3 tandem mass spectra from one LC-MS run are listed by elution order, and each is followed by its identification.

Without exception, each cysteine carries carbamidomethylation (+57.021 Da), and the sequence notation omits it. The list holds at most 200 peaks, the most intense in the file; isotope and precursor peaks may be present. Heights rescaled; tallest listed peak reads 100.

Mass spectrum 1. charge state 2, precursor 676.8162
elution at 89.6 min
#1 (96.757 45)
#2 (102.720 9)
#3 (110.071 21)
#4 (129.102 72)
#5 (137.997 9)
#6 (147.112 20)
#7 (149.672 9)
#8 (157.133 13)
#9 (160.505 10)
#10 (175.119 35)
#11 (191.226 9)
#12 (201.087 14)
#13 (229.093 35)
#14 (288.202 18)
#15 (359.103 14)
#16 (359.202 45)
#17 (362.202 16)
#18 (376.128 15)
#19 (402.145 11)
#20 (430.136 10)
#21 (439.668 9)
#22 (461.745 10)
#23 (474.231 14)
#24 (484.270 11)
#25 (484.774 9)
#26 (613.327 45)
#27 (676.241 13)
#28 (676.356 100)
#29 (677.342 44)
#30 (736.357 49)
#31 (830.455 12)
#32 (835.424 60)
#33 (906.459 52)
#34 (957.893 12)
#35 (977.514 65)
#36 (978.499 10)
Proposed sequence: NNM(ox)AAVYVDSPR
Probability: 99%
Calculated mass: 1351.6190 Da
Precursor mass error: -0.9 ppm
Backbone bonds with an ion: 8 of 11
Assignments: 175.12 (y1+); 229.09 (b2+); 359.10 (b3-NH3+); 359.20 (y3+); 376.13 (b3+); 430.14 (b4-NH3+); 474.23 (y4+); 736.36 (y6+); 835.42 (y7+); 906.46 (y8+); 977.51 (y9+)

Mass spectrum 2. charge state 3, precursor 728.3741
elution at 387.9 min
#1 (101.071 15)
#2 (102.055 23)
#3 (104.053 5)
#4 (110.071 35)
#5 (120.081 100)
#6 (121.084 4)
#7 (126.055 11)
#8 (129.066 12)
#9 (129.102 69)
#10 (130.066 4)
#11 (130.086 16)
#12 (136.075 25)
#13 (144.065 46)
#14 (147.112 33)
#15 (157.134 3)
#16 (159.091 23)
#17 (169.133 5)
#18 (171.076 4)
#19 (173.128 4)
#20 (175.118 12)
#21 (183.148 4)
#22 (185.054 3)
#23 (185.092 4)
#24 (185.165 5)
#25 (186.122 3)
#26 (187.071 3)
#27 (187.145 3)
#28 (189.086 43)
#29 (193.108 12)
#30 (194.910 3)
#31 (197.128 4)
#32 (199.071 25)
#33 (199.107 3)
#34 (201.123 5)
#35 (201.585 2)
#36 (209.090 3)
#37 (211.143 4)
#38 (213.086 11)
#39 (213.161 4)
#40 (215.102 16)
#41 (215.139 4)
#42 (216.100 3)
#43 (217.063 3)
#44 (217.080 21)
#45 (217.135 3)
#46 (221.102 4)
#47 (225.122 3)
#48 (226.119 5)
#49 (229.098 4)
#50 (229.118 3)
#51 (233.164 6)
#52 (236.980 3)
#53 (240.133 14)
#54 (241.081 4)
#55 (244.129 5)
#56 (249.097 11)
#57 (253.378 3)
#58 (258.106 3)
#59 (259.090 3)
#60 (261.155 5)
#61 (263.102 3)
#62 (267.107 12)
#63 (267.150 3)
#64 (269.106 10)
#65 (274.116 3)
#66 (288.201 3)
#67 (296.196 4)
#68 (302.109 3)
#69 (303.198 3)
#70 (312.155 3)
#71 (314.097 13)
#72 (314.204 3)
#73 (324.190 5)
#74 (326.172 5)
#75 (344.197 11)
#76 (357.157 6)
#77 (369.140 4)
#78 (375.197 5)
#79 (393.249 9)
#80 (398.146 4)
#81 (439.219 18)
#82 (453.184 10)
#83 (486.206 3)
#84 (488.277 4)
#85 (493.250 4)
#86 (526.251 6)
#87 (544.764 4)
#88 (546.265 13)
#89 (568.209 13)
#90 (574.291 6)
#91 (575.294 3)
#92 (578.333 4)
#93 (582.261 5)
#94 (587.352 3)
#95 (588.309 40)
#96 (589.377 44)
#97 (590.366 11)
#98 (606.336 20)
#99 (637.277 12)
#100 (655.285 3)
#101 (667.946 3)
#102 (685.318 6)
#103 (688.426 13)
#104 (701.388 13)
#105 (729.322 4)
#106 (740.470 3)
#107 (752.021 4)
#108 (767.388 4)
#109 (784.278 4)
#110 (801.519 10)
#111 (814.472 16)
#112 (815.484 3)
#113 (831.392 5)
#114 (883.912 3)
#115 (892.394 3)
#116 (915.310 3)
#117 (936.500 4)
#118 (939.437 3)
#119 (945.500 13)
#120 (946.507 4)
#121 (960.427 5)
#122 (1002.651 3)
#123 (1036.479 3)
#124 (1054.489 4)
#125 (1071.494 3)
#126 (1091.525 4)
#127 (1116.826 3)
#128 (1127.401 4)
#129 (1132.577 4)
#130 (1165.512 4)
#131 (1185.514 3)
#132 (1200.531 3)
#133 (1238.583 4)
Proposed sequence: HAGNLLPMQEFMILPTGASR
Probability: 90%
Calculated mass: 2182.1027 Da
Precursor mass error: -1.0 ppm
Backbone bonds with an ion: 8 of 19
Assignments: 101.07 (immonium Q); 102.06 (immonium E); 104.05 (immonium M); 110.07 (immonium H); 120.08 (immonium F); 121.08 (immonium F M+1); 175.12 (y1+); 357.16 (PMQ internal); 493.25 (b5+); 546.27 (b10++); 578.33 (a6+); 588.31 (y6+); 606.34 (b6+); 685.32 (b12++); 701.39 (y7+); 814.47 (y8+); 945.50 (y9+); 946.51 (y9+ M+1); 1091.53 (b10+); 1238.58 (b11+)
Further peaks fit a co-eluting peptide: DTDWEHMPDLFFYRDPEEVEKEEQAQNNK [z=5] - 147.11 (y1+); 217.08 (b2+); 261.16 (y2+); 375.20 (y3+); 574.29 (y5+); 831.39 (y7+); 960.43 (y8+); 1127.40 (b9+)

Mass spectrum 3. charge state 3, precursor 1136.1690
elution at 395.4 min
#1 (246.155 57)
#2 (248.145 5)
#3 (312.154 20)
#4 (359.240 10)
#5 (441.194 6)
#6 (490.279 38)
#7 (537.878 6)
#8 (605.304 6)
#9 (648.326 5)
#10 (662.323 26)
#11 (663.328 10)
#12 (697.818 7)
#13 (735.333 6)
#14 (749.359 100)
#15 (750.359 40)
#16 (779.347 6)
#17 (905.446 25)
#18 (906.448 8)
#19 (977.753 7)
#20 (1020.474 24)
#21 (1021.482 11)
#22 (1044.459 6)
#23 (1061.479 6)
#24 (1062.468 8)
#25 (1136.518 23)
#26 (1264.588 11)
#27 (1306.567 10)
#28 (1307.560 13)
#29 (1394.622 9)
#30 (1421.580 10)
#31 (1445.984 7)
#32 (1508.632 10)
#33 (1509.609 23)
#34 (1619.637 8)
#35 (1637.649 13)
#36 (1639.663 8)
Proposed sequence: TTPVDEYGESLAMYLVESDGNDDGVSGDMIAR
Probability: 90%
Calculated mass: 3405.4864 Da
Precursor mass error: -0.4 ppm
Backbone bonds with an ion: 13 of 31
Assignments: 246.16 (y2+); 312.15 (PVD internal); 359.24 (y3+); 441.19 (PVDE internal); 490.28 (y4+); 605.30 (y5+); 662.32 (y6+); 663.33 (y6+ M+1); 749.36 (y7+); 750.36 (y7+ M+1); 905.45 (y9+); 906.45 (y9+ M+1); 1020.47 (y10+); 1021.48 (y10+ M+1); 1306.57 (y13+); 1307.56 (y13+ M+1); 1394.62 (b13+); 1421.58 (y14+); 1508.63 (y15+); 1619.64 (y16-H2O+); 1637.65 (y16+)

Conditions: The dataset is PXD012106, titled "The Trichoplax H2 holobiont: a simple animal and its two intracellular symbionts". The sample under study is from Trichoplax sp. H2. Sample details: material: whole animals. Cleaved with trypsin. The instrument in this experiment was Q Exactive; ions were fragmented by HCD.